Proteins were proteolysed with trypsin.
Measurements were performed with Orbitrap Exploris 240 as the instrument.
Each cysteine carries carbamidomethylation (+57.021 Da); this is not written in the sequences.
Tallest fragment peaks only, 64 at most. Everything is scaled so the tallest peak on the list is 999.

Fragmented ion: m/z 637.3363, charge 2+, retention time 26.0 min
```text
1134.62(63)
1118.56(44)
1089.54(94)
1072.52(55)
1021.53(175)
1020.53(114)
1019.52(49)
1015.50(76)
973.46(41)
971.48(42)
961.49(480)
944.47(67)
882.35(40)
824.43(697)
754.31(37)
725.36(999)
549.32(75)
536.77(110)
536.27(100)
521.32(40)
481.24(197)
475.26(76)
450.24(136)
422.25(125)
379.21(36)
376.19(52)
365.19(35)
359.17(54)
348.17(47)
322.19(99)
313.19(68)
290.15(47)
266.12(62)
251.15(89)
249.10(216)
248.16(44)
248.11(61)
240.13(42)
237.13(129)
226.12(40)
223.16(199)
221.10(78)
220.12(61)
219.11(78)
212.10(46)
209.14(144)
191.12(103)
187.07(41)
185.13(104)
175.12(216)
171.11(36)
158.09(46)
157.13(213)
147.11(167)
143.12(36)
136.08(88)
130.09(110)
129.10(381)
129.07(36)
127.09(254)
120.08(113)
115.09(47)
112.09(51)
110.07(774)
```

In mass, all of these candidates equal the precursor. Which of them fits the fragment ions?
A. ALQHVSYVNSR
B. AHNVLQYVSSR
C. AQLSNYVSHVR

A; ALQHVSYVNSR.

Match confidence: 0.99
Identified fragments: immonium H (110.07); immonium R-NH3 (112.09); immonium Y (136.08); a2 (157.13); y1-NH3 (158.09); y1 (175.12); b2 (185.13); int HV-CO (209.14); int HV (237.13); int QH (266.12); b3 (313.19); y3-NH3 (359.17); int QHV (365.19); y3 (376.19); int LQH (379.21); a4 (422.25); b4 (450.24); y4 (475.26); y8^2 (481.24); a5 (521.32); y9-H2O^2 (536.27); y9-H2O^2 isotope (536.77); b5 (549.32); y6 (725.36); y7 (824.43); y8 (961.49); y9-NH3 (1072.52); y9 (1089.54)